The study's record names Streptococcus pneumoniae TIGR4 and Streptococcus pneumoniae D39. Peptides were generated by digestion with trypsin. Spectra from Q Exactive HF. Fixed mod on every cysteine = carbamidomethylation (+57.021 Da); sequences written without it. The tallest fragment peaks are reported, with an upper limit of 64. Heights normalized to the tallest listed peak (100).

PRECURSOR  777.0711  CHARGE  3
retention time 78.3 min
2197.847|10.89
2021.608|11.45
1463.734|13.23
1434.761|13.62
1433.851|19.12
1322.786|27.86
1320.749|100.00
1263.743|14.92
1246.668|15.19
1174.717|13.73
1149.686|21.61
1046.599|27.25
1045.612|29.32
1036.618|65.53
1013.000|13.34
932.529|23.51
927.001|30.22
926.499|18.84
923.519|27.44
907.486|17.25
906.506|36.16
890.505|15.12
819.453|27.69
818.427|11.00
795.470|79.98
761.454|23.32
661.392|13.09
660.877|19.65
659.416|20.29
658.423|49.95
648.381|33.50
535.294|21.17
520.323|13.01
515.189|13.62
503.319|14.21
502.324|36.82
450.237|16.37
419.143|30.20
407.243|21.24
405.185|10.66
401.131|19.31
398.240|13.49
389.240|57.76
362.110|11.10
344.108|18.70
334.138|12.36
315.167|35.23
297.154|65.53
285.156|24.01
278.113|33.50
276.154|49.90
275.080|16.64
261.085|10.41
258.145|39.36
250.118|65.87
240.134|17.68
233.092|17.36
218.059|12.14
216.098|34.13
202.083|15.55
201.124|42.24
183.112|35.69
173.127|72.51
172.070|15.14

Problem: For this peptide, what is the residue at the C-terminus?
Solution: Lysine [K].

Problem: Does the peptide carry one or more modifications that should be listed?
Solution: None.

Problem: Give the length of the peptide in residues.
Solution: 21 residues long.

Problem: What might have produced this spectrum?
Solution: VTNYGCNSIGNILQHGVILEK
Reliability: near certain, 99%
Not ruled out: n/a

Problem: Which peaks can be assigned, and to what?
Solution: y12 at 1320.749; y7 at 795.470; a2 at 173.127; int NY-CO at 250.118; b3-H2O at 297.154; y9 at 1036.618; y3 at 389.240; y6 at 658.423; y2 at 276.154; b2 at 201.124; y2-H2O at 258.145; y4 at 502.324; y8-NH3 at 906.506; b2-H2O at 183.112; b3 at 315.167; int TN at 216.098; int NY at 278.113; y17²⁺ 13C at 927.001; y8 at 923.519; int IGN at 285.156; y10 at 1149.686; int HGVI at 407.243; y12²⁺ at 660.877; y13 at 1433.851; y17²⁺ at 926.499; int CN at 275.080; int NS at 202.083; int GN at 172.070; y11 at 1263.743; y7²⁺ at 398.240; int GC at 218.059; int CNS at 362.110

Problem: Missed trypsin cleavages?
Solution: No missed sites.

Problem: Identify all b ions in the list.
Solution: b2 and b3.

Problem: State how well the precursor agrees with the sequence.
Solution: From the calculated m/z, 777.0705, an error of +0.8 ppm follows.